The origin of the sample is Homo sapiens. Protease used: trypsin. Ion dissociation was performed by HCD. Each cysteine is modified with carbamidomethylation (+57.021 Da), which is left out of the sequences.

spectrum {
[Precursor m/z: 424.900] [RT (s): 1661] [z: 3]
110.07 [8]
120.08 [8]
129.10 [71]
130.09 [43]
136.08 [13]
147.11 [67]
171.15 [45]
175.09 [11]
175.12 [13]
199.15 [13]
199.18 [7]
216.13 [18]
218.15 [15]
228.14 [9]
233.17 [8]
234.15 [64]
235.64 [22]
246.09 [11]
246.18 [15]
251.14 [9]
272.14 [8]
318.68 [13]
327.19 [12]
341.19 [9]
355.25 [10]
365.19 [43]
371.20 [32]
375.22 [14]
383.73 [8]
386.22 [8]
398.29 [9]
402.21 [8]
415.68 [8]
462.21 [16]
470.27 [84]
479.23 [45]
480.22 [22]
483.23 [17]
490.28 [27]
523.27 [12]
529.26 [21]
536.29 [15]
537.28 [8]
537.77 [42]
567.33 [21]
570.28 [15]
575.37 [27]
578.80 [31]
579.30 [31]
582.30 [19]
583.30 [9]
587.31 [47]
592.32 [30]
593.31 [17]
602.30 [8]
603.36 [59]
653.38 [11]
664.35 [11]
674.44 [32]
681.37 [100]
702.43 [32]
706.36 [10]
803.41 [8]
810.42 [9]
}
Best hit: VVRDPNLNMSK (99%)
Modified residues: none
Chemical formula: C53H93N17O17S
Calculated mass: 1271.6656 Da
Matched intensity: 67%
Taxon: Homo sapiens
Precursor neutral mass: 1271.678 Da
Order taken from the database: none
Peak identities: 129.10 -> y(1)-H2O, 130.09 -> y(1)-NH3, 147.11 -> y(1), 171.15 -> a(2), 199.15 -> b(2), 216.13 -> y(2)-H2O, 228.14 -> internal NL, 234.15 -> y(2), 235.64 -> b(4)++, 246.09 -> internal NM, 272.14 -> internal RD, 341.19 -> b(6)++, 355.25 -> b(3), 365.19 -> y(3), 371.20 -> internal VRD, 402.21 -> y(7)++, 462.21 -> y(4)-NH3, 470.27 -> b(4), 479.23 -> y(4), 483.23 -> internal RDPN, 529.26 -> y(9)-NH3++, 537.77 -> y(9)++, 567.33 -> b(5), 578.80 -> y(10)-NH3++, 579.30 -> y(10)-NH3++ M+1, 587.31 -> y(10)++, 592.32 -> y(5), 653.38 -> a(6), 664.35 -> b(6)-NH3, 681.37 -> b(6), 706.36 -> y(6), 803.41 -> y(7)